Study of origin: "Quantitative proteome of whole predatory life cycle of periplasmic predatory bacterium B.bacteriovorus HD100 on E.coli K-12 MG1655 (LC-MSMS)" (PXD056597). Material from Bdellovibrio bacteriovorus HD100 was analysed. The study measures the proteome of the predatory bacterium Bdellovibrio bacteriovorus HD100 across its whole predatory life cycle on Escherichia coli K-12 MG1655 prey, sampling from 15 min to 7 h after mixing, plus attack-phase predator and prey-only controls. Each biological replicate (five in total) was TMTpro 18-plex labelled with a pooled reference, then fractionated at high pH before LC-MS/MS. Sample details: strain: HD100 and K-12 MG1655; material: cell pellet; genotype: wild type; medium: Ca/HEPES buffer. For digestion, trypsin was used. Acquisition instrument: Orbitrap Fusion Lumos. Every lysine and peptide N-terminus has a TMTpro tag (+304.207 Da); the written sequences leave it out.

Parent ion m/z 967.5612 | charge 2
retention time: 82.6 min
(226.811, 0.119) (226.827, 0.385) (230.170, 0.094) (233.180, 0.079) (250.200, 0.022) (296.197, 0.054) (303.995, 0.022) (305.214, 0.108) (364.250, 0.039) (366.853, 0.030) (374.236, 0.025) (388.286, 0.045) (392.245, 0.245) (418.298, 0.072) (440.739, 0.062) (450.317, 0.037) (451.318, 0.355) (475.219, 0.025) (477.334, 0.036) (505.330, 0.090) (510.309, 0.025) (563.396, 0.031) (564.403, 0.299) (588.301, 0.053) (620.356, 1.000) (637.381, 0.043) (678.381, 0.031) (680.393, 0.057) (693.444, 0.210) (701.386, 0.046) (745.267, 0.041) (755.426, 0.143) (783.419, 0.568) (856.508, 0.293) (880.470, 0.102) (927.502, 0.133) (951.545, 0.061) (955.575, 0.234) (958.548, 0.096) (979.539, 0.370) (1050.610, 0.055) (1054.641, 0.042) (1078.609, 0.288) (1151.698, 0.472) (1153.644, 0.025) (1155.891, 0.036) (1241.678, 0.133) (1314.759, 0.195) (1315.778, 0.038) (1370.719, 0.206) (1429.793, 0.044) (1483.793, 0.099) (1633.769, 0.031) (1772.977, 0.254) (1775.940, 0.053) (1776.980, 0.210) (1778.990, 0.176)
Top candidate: SLDYPVVYELK
Posterior probability: 99%
Alternatives: none
Modifications: only the fixed ones
Theoretical neutral mass: 1933.1058 Da
Error: +1.1 ppm
Share of listed intensity explained: 73%
Bond coverage: 10 of 10
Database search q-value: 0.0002
Source protein: Phenylalanine--tRNA ligase beta subunit (pheT, Q6MMJ1)
Protein positions: 621-631
Species: Bdellovibrio bacteriovorus
Explained peaks:
(226.811, 0.119) [?] (226.827, 0.385) [?] (230.170, 0.094) [?] (233.180, 0.079) [?] (250.200, 0.022) [?] (296.197, 0.054) [int(PVV)] (303.995, 0.022) [?] (305.214, 0.108) [cleaved tag] (364.250, 0.039) [a1] (366.853, 0.030) [?] (374.236, 0.025) [?] (388.286, 0.045) [?] (392.245, 0.245) [b1] (418.298, 0.072) [?] (440.739, 0.062) [?] (450.317, 0.037) [?] (451.318, 0.355) [y1] (475.219, 0.025) [int(DYPV)] (477.334, 0.036) [a2] (505.330, 0.090) [b2] (510.309, 0.025) [?] (563.396, 0.031) [?] (564.403, 0.299) [y2] (588.301, 0.053) [int(PVVYE)] (620.356, 1.000) [b3] (637.381, 0.043) [?] (678.381, 0.031) [?] (680.393, 0.057) [?] (693.444, 0.210) [y3] (701.386, 0.046) [int(PVVYEL)] (745.267, 0.041) [?] (755.426, 0.143) [a4] (783.419, 0.568) [b4] (856.508, 0.293) [y4] (880.470, 0.102) [b5] (927.502, 0.133) [?] (951.545, 0.061) [a6] (955.575, 0.234) [y5] (958.548, 0.096) [prec-H2O²⁺] (979.539, 0.370) [b6] (1050.610, 0.055) [a7] (1054.641, 0.042) [y6] (1078.609, 0.288) [b7] (1151.698, 0.472) [y7] (1153.644, 0.025) [?] (1155.891, 0.036) [?] (1241.678, 0.133) [b8] (1314.759, 0.195) [y8] (1315.778, 0.038) [?] (1370.719, 0.206) [b9] (1429.793, 0.044) [y9] (1483.793, 0.099) [b10] (1633.769, 0.031) [?] (1772.977, 0.254) [?] (1775.940, 0.053) [?] (1776.980, 0.210) [?] (1778.990, 0.176) [?]